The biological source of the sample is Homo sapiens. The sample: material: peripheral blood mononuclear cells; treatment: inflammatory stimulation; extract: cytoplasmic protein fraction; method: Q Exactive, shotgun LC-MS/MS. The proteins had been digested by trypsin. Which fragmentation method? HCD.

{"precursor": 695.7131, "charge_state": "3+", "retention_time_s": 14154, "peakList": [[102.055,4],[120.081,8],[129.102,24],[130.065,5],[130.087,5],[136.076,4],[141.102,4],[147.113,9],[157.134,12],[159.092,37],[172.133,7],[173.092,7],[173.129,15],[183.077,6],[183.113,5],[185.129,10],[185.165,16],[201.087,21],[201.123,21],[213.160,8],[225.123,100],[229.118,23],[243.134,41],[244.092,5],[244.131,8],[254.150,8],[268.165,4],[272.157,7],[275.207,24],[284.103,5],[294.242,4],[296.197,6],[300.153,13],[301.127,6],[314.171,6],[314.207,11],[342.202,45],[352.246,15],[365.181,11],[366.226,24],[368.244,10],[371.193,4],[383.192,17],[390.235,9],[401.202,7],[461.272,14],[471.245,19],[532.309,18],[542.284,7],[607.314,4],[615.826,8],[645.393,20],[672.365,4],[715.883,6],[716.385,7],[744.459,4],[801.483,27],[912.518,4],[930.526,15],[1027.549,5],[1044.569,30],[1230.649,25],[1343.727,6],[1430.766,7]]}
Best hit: [+42.0106]-SLVEAISLWNEGVLAADKK, confident
Chemical formula: C94H153N23O30
Bonds covered: 17 of 18
Source protein: Neutrophil cytosol factor 2 (NCF2, P19878)
Protein's organism: Homo sapiens
Peak labels: 147.113 [y1] | 275.207 [y2] | 390.235 [y3] | 461.272 [y4] | 532.309 [y5] | 645.393 [y6] | 744.459 [y7] | 801.483 [y8] | 930.526 [y9] | 1044.569 [y10] | 1230.649 [y11] | 615.826 [y11²⁺] | 1343.727 [y12] | 672.365 [y12²⁺] | 1430.766 [y13] | 715.883 [y13²⁺] | 243.134 [b2] | 342.202 [b3] | 471.245 [b4] | 542.284 [b5] | 129.102 [y1-H2O] | 130.087 [y1-NH3] | 912.518 [y9-H2O] | 1027.549 [y10-NH3] | 607.314 [y11-NH3²⁺] | 225.123 [b2-H2O] | 102.055 [a1] | 314.207 [a3] | 157.134 [internal AI-CO] | 173.092 [internal EA-CO] | 173.129 [internal IS-CO] | 183.077 [internal EA-H2O] | 183.113 [internal IS-H2O] | 185.129 [internal AI] | 185.165 [internal LV-CO] | 201.087 [internal EA] | 201.123 [internal IS] | 213.160 [internal LV] | 229.118 [internal VE] | 244.092 [internal NE] | 244.131 [internal DK] | 300.153 [internal VEA] | 314.171 [internal EAI] | 371.193 [internal LAAD] | 401.202 [internal EAIS] | 159.092 [imm. W] | 716.385 [y13²⁺+i]